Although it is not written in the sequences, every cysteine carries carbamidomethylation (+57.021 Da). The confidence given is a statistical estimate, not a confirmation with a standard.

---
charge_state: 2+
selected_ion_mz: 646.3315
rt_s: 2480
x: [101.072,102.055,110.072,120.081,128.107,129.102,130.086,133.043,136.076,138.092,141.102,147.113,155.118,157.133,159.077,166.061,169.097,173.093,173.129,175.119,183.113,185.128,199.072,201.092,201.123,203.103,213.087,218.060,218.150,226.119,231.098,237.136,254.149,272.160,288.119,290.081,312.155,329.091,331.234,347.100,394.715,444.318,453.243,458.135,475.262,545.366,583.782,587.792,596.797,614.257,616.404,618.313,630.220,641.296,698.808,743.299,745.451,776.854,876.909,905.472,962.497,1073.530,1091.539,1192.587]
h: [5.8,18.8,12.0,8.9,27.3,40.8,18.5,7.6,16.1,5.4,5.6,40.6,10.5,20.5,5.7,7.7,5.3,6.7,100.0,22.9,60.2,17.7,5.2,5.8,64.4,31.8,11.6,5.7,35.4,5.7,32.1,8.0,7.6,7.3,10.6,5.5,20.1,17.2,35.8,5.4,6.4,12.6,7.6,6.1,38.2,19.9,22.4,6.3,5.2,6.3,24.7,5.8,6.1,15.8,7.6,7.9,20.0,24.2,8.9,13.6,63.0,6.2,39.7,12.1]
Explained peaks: y1 at 147.113, y2 at 218.150, y3 at 331.234, y4 at 444.318, y5 at 545.366, y6 at 616.404, y7 at 745.451, y8 at 905.472, y8++ at 453.243, y9 at 962.497, y10 at 1091.539, y11 at 1192.587, y11++ at 596.797, b2 at 201.123, y1-H2O at 129.102, y1-NH3 at 130.086, y10-H2O at 1073.530, y11-H2O++ at 587.792, b2-H2O at 183.113, b3-H2O at 312.155, a2 at 173.129, int(LA-CO) at 157.133, int(AT) at 173.093, int(LA) at 185.128, int(TE-CO) at 203.103, int(TE-H2O) at 213.087, int(GC) at 218.060, int(TE) at 231.098, int(TEG) at 288.119, int(CE) at 290.081, int(EGC-H2O) at 329.091, int(EGC) at 347.100, immonium E at 102.055, immonium C(cam) at 133.043
Suggested sequence: VTEGCEATILAK, probability 99%
Modified residues: only the fixed ones; Formula: C54H94N14O20S; Mass error: -0.4 ppm; Matched intensity: 72%; Bond coverage: 11 of 11; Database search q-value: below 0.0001; Protein match: Cysteine synthase (CYS, D7G5F6); Taxon: Ectocarpus siliculosus; Neutral mass: 1290.648 Da; Order taken from the database: none

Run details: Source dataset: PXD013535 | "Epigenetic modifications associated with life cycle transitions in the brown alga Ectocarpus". The analysed material came from Ectocarpus siliculosus. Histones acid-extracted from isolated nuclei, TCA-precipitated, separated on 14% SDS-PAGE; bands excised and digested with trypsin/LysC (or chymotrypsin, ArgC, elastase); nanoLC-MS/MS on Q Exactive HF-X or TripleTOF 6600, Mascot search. Recorded for this sample: strain: Ec32; material: histones from isolated nuclei; extract: acid-extracted histones, SDS-PAGE gel band, protease digest. Enzyme: trypsin. The instrument in this experiment was Q Exactive HF-X; ions were fragmented by HCD.